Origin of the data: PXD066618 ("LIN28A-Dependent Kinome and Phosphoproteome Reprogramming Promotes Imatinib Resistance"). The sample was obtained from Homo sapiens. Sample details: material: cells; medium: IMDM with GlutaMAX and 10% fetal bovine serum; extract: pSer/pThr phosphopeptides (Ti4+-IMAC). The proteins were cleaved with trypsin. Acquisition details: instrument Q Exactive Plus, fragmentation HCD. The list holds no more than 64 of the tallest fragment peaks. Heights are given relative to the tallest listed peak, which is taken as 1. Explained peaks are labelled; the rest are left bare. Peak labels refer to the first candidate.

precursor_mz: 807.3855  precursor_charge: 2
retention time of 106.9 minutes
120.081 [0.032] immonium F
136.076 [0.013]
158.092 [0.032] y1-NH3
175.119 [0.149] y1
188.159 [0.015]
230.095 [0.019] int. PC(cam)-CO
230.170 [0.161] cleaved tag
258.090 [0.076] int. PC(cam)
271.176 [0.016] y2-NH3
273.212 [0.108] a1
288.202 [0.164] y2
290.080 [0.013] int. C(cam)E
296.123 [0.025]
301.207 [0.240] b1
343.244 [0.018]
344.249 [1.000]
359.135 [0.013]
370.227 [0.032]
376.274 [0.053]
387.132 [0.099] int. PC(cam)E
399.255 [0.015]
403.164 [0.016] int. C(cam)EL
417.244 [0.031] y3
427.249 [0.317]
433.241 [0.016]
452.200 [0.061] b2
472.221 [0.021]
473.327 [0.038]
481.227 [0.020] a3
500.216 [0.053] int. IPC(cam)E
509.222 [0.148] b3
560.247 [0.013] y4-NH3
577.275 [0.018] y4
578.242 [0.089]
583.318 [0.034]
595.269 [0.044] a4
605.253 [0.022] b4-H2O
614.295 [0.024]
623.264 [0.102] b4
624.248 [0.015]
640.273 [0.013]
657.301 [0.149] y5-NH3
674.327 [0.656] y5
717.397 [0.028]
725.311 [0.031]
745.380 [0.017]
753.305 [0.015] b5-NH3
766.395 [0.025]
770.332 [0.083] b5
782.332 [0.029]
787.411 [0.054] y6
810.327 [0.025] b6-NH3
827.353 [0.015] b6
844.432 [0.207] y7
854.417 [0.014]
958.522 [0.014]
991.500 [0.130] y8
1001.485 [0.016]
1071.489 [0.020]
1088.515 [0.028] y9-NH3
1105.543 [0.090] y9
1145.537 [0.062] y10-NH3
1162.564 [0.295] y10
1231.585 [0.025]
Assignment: (tmt)-AC(triox)GNFGIPC(cam)ELR
Confidence: highly likely, 90%
Formula: C64[13C]4H109N18[15N]O22S2 | Error: +1.5 ppm | Explained intensity: 64% | Bonds covered: 11 of 11 | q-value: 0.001 | Protein match: Bifunctional phosphoribosylaminoimidazole carboxylase/phosphoribosylaminoimidazole succinocarboxamide synthetase (PAICS, P22234) | Protein's organism: Homo sapiens